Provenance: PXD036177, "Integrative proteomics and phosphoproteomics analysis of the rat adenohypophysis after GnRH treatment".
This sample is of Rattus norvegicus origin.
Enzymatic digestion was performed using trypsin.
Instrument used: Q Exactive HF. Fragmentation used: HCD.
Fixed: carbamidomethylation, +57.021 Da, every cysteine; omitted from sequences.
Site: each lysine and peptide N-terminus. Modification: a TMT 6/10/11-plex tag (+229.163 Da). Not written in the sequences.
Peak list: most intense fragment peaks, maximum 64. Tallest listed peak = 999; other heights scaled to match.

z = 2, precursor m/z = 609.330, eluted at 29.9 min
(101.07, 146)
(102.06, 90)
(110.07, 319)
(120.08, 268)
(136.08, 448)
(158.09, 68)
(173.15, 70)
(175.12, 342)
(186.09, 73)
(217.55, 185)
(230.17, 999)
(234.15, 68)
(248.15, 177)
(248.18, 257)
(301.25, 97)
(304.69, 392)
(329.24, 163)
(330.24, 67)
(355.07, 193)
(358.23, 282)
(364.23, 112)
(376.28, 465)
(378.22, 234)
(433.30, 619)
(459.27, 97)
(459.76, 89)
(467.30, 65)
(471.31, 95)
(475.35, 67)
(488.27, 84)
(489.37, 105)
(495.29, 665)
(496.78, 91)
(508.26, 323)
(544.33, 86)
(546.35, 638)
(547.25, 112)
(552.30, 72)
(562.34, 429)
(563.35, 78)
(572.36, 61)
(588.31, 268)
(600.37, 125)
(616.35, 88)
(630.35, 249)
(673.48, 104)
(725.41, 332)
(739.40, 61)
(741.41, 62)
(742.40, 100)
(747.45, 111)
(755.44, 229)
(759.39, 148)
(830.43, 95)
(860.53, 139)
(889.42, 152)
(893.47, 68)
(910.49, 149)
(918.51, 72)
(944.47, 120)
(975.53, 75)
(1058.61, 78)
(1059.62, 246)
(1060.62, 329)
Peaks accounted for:
| m/z | ion |
|---|---|
| 175.12 | y1 |
| 459.27 | y4 |
| 588.31 | y5 |
| 889.42 | y7 |
| 329.24 | b1 |
| 630.35 | b3 |
| 759.39 | b4 |
| 830.43 | b5 |
| 944.47 | b6 |
| 158.09 | y1-NH3 |
| 301.25 | a1 |
| 102.06 | imm. E |
| 230.17 | intact tag |
Best candidate: VWDEANVR
Confidence: high, 90%
Mods: only the fixed ones; Formula: C51[13C]4H85N14[15N]O16; Theoretical neutral mass: 1216.6403 Da; Explained intensity: 23%; Cleavages seen: 6 of 7; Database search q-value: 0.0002; Protein's organism: Rattus norvegicus
Likely also present: QHLFYGQYEGK (3+), giving y1 376.28, y2 433.30, b2 495.29, y3 562.34, y4 725.41, b4 755.44, y6 910.49, b5 918.51, b6 975.53